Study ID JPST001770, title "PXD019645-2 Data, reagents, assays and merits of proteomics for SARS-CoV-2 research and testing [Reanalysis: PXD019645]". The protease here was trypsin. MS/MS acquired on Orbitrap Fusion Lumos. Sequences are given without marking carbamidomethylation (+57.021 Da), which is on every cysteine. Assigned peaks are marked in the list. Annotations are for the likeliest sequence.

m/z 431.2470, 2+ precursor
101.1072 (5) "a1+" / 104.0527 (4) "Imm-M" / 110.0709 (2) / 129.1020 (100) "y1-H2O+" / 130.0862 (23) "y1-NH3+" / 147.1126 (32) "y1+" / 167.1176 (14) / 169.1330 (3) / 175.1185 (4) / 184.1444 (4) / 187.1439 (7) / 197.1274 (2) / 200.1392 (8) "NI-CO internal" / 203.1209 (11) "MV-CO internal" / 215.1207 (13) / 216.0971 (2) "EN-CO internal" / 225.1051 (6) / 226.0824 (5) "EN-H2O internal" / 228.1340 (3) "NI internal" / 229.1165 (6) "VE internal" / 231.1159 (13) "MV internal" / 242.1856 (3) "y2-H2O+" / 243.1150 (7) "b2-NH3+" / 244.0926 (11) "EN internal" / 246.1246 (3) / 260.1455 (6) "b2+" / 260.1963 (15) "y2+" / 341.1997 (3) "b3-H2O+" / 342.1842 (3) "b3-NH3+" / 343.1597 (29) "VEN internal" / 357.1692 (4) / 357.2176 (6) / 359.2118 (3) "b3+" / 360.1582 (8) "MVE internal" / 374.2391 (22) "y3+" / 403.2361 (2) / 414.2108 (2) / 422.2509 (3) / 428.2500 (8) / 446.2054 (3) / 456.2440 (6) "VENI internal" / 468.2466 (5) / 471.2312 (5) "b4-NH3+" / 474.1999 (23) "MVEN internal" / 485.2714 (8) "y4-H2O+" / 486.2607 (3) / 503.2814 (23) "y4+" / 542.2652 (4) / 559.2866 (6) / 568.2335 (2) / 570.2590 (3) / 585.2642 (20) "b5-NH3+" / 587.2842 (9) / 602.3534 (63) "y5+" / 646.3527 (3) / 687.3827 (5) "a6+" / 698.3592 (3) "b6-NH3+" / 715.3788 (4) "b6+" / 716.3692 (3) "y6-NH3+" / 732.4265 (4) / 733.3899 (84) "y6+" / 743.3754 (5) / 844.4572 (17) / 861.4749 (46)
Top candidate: KMVENIK (90%) / KMVENLK (10%)
These differ only by I and L, which have the same mass.
Modified residues: none; Formula: C37H68N10O11S; Calculated monoisotopic mass: 860.4790 Da; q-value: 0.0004; Neutral mass: 860.479 Da; Residues whose order the peaks leave open: none